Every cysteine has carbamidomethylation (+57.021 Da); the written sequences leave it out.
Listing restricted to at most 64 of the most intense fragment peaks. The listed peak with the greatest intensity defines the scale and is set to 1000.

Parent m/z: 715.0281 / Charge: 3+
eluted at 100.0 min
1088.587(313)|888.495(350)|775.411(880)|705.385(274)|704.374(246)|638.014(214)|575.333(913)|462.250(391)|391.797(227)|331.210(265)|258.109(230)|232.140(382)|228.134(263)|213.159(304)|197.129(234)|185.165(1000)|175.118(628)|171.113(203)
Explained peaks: 175.118: y1 +R | 232.140: y2 +G | 331.210: y3 +V | 462.250: y4 +M | 575.333: y5 +L | 704.374: y6 +E | 775.411: y7 +A | 888.495: y8 +L | 1088.587: y10 +AE | 213.159: b2 +VI | 185.165: a2 | 171.113: internal IG | 258.109: internal GEA
Rank 1: VIGEASPDATNAELAELMVGR (high)
Modifications: none; Formula: C90H151N25O33S; Theoretical neutral mass: 2142.0627 Da; Explained intensity: 83%; Neutral mass: 2142.062 Da

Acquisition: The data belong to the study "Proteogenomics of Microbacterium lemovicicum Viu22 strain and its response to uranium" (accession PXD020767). Organism of origin: Microbacterium sp. LEw-1055. Sample details: strain: Viu22. Protein digestion was performed with trypsin. Data were collected on Q Exactive HF.